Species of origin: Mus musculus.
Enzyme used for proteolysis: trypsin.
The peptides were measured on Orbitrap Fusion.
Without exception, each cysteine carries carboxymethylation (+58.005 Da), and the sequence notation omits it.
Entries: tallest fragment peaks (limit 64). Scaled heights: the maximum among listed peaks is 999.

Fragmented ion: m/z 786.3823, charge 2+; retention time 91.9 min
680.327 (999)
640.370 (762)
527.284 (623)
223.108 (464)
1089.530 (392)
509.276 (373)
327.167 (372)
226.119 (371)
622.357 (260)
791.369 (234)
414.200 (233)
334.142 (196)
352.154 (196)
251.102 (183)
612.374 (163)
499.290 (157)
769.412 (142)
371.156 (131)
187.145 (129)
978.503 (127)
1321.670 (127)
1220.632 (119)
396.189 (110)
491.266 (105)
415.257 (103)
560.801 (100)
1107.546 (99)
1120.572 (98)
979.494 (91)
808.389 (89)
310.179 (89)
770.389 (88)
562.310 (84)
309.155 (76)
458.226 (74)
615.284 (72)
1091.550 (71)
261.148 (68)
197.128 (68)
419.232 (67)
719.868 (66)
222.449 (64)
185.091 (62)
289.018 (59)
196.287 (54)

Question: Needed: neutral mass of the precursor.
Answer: First m/z − 1.00728, then × 2: 1570.750 Da.

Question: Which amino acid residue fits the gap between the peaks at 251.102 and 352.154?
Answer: The observed gap, 101.052, agrees with the residue mass of threonine (T), 101.048.

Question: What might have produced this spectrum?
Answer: SYTIT[Formyl]GLQPGTDYK
Confidence in the match: 0.90
Could also be: nothing close

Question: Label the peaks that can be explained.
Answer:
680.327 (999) [y6]
640.370 (762) [?]
527.284 (623) [?]
223.108 (464) [a2]
1089.530 (392) [y10-H2O]
509.276 (373) [?]
327.167 (372) [?]
226.119 (371) [?]
622.357 (260) [?]
791.369 (234) [y7-NH3]
414.200 (233) [?]
334.142 (196) [b3-H2O]
352.154 (196) [b3]
251.102 (183) [b2]
612.374 (163) [?]
499.290 (157) [?]
769.412 (142) [?]
371.156 (131) [int PGTD]
187.145 (129) [?]
978.503 (127) [y9]
1321.670 (127) [y12]
1220.632 (119) [y11]
396.189 (110) [y7-NH3++]
491.266 (105) [?]
415.257 (103) [?]
560.801 (100) [?]
1107.546 (99) [y10]
1120.572 (98) [?]
979.494 (91) [?]
808.389 (89) [y7]
310.179 (89) [y2]
770.389 (88) [?]
562.310 (84) [?]
309.155 (76) [?]
458.226 (74) [?]
615.284 (72) [?]
1091.550 (71) [?]
261.148 (68) [?]
197.128 (68) [?]
419.232 (67) [?]
719.868 (66) [?]
222.449 (64) [?]
185.091 (62) [?]
289.018 (59) [?]
196.287 (54) [?]